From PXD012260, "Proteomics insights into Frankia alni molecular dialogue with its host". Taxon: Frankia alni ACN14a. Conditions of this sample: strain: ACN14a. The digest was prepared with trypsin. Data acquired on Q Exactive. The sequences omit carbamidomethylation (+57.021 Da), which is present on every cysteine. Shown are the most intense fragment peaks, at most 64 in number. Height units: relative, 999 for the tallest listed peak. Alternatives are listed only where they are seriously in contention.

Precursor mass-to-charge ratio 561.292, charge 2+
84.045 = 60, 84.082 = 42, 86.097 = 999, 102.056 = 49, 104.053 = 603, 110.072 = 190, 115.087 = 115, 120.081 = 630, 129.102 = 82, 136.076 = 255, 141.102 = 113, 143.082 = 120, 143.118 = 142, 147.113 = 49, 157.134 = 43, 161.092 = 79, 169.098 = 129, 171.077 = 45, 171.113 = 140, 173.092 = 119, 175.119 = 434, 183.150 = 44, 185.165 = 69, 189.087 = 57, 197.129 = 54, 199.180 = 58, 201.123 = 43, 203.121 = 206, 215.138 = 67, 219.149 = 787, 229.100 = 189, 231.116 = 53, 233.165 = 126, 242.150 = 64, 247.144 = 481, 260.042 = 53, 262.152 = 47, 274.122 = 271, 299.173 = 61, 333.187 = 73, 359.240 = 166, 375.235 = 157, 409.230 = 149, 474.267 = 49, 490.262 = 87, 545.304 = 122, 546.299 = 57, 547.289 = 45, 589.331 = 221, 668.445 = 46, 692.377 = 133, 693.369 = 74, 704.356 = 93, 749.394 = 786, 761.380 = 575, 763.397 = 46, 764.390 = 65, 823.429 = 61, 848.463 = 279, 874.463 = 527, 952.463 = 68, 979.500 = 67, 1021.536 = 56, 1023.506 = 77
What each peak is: {"175.119": "y1 +R", "359.240": "y3 +AL", "474.267": "y4 +D", "545.304": "y5 +A", "692.377": "y6 +F", "749.394": "y7 +G", "848.463": "y8 +V", "979.500": "y9 +M", "143.082": "b2 +AA", "274.122": "b3 +M", "115.087": "a2", "203.121": "internal MV-CO", "231.116": "internal MV", "86.097": "imm L/I", "104.053": "imm M", "120.081": "imm F"}
Suggested sequence: AAMVGFADALR, probability 99%
Molecular formula: C49H80N14O14S; Monoisotopic mass: 1120.5699 Da; Explained intensity: 45%; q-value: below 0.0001; Source protein: Short-chain dehydrogenase/oxidoreductase (Partial) (FRAAL1427, Q0RQT8); Position in protein: 145-155
Likely also present: VFIGDVDLSR (2+, m/z 560.80): b2 247.144, y2 262.152, y3 375.235, y4 490.262, y5 589.331, y6 704.356, y7 761.380, y8 874.463, y9 1021.536